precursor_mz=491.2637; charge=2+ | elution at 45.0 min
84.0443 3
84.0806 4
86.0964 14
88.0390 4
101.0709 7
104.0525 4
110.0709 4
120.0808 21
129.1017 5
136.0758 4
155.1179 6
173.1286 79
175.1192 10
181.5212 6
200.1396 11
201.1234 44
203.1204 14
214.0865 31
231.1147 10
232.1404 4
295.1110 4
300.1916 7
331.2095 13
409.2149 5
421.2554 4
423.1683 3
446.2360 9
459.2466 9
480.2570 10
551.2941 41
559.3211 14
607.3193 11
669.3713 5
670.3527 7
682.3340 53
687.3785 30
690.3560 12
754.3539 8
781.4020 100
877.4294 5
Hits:
1. TVVMAASFR (prob. 99%)
Formula: C43H72N12O12S | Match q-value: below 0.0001 | From protein: transaldolase (TGME49_229360, S8F088) | Residues: 443-451 | Neutral mass: 980.513 Da | Stretches of unproven order: T1-V2, S7-F8
Matched peaks:
175.12: y1 +R
409.21: y3 +SF
480.26: y4 +A
551.29: y5 +A
682.33: y6 +M
781.40: y7 +V
201.12: b2 +TV
300.19: b3 +V
173.13: a2
203.12: internal VM-CO
231.11: internal VM
104.05: Imm-M
120.08: Imm-F

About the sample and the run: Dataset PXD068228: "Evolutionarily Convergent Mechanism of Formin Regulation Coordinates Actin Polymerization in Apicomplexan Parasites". Origin (species): Toxoplasma gondii ME49. Sample details: strain: ME49; extract: in-gel tryptic digest. The digesting enzyme was trypsin. What were the spectra measured on? Orbitrap Eclipse.